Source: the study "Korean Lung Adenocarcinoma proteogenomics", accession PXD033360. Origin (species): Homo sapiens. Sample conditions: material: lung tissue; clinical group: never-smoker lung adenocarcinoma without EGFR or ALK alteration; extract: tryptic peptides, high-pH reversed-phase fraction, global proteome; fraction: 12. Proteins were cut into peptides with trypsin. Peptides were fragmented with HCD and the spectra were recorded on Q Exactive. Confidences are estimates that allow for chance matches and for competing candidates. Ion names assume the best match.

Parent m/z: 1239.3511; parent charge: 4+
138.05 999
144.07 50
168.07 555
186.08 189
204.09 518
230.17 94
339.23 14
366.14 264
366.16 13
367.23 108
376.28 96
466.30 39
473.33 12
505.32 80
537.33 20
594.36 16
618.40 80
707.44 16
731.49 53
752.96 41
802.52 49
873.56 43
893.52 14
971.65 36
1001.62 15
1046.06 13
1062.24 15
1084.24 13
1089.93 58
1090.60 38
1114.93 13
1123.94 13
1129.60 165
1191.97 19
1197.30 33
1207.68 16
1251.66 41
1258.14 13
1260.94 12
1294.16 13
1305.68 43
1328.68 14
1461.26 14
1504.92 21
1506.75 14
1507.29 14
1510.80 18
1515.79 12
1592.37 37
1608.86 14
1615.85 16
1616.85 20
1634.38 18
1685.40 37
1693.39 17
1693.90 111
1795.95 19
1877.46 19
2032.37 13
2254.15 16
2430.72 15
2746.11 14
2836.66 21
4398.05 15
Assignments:
- y1, 376.28
- y2, 505.32
- y3, 618.40
- y4, 731.49
- y5, 802.52
- y6, 873.56
- y7, 1001.62
- b1, 367.23
- b2, 466.30
- b3, 537.33
- b4, 594.36
- b5, 707.44
- b6, 893.52
- a1, 339.23
- HexNAc fragment, 138.05
- HexNAc fragment, 144.07
- HexNAc-2H2O, 168.07
- HexNAc-H2O, 186.08
- HexNAc, 204.09
- HexHexNAc, 366.14
- Y1^3+, 1129.60
- Y2^3+, 1197.30
- Y0^2+, 1592.37
- Y1^2+, 1693.90
- whole tag, 230.17
Assignment: [TMT6plex]-HVAGLWAGLRETNTTSQMQAALLEK[TMT6plex] carrying about 1769 Da of N-glycan of unsettled composition, taking the precursor as the M+2 isotope peak - 90%
Measured neutral mass: 4953.375 Da